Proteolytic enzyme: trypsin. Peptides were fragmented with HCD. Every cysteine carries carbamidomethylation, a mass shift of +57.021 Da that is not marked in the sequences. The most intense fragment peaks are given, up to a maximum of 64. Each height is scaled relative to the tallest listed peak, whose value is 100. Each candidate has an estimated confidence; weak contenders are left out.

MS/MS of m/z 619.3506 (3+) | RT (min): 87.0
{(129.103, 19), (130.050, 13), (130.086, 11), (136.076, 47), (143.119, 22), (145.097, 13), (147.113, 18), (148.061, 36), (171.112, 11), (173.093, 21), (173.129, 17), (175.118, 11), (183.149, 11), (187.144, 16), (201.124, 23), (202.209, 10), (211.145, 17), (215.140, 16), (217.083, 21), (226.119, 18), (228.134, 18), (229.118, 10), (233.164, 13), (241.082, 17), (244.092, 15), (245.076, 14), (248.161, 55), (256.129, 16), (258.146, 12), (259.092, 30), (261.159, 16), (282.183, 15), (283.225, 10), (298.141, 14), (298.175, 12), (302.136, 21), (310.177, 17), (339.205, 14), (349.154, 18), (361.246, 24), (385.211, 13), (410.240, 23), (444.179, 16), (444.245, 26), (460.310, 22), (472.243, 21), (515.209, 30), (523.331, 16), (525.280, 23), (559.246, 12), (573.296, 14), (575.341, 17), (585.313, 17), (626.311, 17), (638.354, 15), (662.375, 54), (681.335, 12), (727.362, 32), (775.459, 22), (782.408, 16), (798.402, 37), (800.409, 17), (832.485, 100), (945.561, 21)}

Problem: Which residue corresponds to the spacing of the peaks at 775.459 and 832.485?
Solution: Observed difference: 57.026. Matching residue: glycine (G). Residue mass: 57.021.

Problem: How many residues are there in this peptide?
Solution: 19 residues.

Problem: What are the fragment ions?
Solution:
ion	m/z
y1 +K	147.11
y2 +T	248.16
y3 +I	361.25
y4 +V	460.31
y5 +D	575.34
y6 +S	662.38
y7 +L	775.46
y8 +G	832.49
y9 +L	945.56
b2 +AT	173.09
b8	727.36
b9 +A	798.40
y1-H2O	129.10
y1-NH3	130.09
b3-H2O	256.13
a2	145.10
internal-GLS	258.15
internal-PLA	282.18
internal-SDV	302.14
internal-PLAG	339.21
internal-PLAGA	410.24

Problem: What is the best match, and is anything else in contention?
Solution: {"ATTDPLAGALLGLSDVITK": "confident"}

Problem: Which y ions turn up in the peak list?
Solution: y1, y2, y3, y4, y5, y6, y7, y8 and y9.

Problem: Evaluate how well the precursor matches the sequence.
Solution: With a calculated m/z of 619.3507, the error comes to -0.1 ppm.

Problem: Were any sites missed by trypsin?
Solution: Count: 0.

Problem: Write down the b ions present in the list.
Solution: b2, b8 and b9.